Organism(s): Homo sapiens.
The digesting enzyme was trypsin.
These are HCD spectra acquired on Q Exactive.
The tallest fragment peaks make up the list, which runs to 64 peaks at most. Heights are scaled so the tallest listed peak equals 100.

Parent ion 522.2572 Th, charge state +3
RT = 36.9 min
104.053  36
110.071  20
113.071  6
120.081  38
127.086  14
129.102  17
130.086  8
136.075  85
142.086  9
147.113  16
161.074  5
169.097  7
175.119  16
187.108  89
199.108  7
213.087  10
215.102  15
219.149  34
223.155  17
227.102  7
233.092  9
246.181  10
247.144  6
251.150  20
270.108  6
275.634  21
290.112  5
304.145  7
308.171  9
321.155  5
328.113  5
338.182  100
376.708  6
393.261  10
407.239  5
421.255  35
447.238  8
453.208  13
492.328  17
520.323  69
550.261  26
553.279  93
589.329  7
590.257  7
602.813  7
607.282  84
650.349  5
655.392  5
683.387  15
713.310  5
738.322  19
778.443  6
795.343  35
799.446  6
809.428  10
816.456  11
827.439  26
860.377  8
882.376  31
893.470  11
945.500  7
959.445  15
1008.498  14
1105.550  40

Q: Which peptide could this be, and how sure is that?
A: HIGLVYSGMGPDYR - very high, 99%

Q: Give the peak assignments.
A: 104.053 immonium M, 110.071 immonium H, 136.075 immonium Y, 175.119 y1, 213.087 PD internal, 223.155 a2, 251.150 b2, 270.108 GPD internal, 275.634 y4 2+, 304.145 y5 2+, 308.171 b3, 321.155 y2-NH3, 338.182 y2, 376.708 b7-H2O 2+, 393.261 a4, 421.255 b4, 453.208 y3, 492.328 a5, 520.323 b5, 550.261 y4, 590.257 y5-NH3, 607.282 y5, 655.392 a6, 683.387 b6, 738.322 y6, 795.343 y7, 799.446 a8, 809.428 b8-H2O, 827.439 b8, 882.376 y8
Likely also present: DVFVPDDKQEFVK (3+, m/z 522.60): 147.113 y1, 215.102 b2, 246.181 y2, 650.349 y5, 778.443 y6, 893.470 y7, 1008.498 y8, 1105.550 y9